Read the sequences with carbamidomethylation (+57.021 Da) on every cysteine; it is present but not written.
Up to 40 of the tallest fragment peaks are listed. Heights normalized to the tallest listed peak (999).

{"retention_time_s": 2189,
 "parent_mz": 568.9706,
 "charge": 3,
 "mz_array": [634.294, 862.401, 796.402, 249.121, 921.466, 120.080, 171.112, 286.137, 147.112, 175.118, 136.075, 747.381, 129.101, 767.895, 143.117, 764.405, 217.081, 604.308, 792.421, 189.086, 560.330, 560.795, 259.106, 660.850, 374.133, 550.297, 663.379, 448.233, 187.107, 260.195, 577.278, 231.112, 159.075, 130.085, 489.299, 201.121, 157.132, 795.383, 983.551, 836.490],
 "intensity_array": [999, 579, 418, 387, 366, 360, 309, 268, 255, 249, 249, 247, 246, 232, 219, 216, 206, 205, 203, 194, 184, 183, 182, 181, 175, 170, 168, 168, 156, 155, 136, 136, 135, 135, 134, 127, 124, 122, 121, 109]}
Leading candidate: LGDVLSHM(ox)YLASAALK (99%)
Molecular formula: C76H125N19O23S
Precursor mass error: -1.0 ppm
Bond coverage: 11 of 15
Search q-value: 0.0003
Residues whose order the peaks leave open: H7-M8, Y9-L10, S12-A14
Peak labels: {"129.101": "y1-H2O", "130.085": "y1-NH3", "136.075": "imm. Y", "143.117": "a2", "147.112": "y1", "171.112": "b2", "260.195": "y2", "286.137": "b3", "489.299": "y5", "560.330": "y6", "560.795": "y10 2+", "604.308": "y11 2+", "660.850": "y12 2+", "764.405": "y15-CH4SO 2+", "767.895": "y14 2+", "796.402": "y15 2+", "836.490": "y8"}
Another precursor seems to contribute: SEEEIDFLR (2+, m/z 569.27): y1 175.118, b2 217.081, y4 550.297, y5 663.379, y6 792.421, y7 921.466

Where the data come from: For digestion, trypsin was used. Instrument and fragmentation method: Orbitrap Exploris 480, HCD.